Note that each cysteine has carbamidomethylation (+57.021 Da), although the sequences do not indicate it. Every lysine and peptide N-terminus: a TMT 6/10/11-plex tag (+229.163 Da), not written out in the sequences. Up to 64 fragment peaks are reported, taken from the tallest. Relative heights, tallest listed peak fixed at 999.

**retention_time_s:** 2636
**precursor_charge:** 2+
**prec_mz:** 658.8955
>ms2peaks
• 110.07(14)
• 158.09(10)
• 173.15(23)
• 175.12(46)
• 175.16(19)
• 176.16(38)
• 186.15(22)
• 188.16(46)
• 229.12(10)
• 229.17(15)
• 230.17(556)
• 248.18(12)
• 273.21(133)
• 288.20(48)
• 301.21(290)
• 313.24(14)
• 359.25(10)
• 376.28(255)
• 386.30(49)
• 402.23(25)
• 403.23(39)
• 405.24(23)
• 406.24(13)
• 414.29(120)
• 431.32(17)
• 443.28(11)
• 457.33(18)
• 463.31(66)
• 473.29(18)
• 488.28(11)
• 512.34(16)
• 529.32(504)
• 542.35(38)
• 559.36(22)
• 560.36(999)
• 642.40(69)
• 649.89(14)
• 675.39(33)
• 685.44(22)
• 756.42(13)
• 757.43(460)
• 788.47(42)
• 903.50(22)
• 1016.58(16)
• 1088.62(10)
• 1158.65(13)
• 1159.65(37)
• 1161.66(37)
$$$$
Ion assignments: 376.28: y1, 463.31: y2, 560.36: y3, 675.39: y4, 788.47: y5, 903.50: y6, 1016.58: y7, 301.21: b1, 414.29: b2, 529.32: b3, 642.40: b4, 757.43: b5, 359.25: y1-NH3, 542.35: y3-H2O, 273.21: a1, 386.30: a2, 649.89: precursor-H2O²⁺, 229.12: LD internal, 230.17: whole tag
ID: ALDLDPSK
How sure: near certain, 99%
Formula: C53[13C]8H103N11[15N]2O18
Monoisotopic mass: 1315.7753 Da
Explained intensity: 85%
Protein: 3-ketoacyl-CoA thiolase, mitochondrial (Acaa2, Q8BWT1)
Location: 333-340
Species: Mus musculus
Measured neutral mass: 1315.776 Da
Residues whose order the peaks leave open: none

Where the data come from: The sample was prepared from Mus musculus. Sample conditions: strain: C57BL/6 background; material: tibialis anterior muscle; health: mixed: healthy and Duchenne muscular dystrophy models; time: 16 weeks of age; multiplexed genotypes: wild type, mdx, mdx52 (3 mice each); fraction: IEF fraction 24. The digestion used trypsin. Spectra from Q Exactive, fragmentation method HCD.